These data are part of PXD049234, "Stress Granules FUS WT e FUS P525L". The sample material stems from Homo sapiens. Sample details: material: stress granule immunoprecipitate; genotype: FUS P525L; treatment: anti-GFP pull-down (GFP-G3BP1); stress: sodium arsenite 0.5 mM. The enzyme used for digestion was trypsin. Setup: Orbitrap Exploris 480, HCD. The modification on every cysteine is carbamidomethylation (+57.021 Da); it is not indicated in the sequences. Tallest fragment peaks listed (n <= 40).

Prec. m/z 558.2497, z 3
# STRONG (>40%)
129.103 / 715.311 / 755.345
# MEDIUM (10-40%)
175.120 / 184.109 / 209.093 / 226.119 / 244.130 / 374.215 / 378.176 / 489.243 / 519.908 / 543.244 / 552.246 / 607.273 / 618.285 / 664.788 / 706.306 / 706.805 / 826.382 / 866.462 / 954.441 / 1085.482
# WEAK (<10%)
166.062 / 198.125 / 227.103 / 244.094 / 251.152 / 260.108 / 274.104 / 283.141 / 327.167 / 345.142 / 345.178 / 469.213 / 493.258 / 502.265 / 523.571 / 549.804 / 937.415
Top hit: DKTDGAMQAHEDAQR (99%)
Modifications: none
Molecular formula: C65H105N23O27S
Precursor mass error: +0.1 ppm
Source protein: Rootletin (CROCC, Q5TZA2)
Location: 575-589
Protein's organism: Homo sapiens
Measured neutral mass: 1671.727 Da
Residues whose order the peaks leave open: G5-A6, A13-Q14
Peak identities: 175.120 is y1; 374.215 is y3; 489.243 is y4; 618.285 is y5; 755.345 is y6; 378.176 is y6++; 826.382 is y7; 954.441 is y8; 1085.482 is y9; 543.244 is y9++; 607.273 is y11++; 664.788 is y12++; 715.311 is y13++; 519.908 is y14+++; 244.130 is b2; 345.178 is b3; 937.415 is y8-NH3; 469.213 is y8-NH3++; 706.306 is y13-H2O++; 706.805 is y13-NH3++; 226.119 is b2-H2O; 227.103 is b2-NH3; 327.167 is b3-H2O; 552.246 is precursor-H2O+++; 244.094 is int. DGA; 260.108 is int. MQ; 274.104 is int. TDG; 345.142 is int. TDGA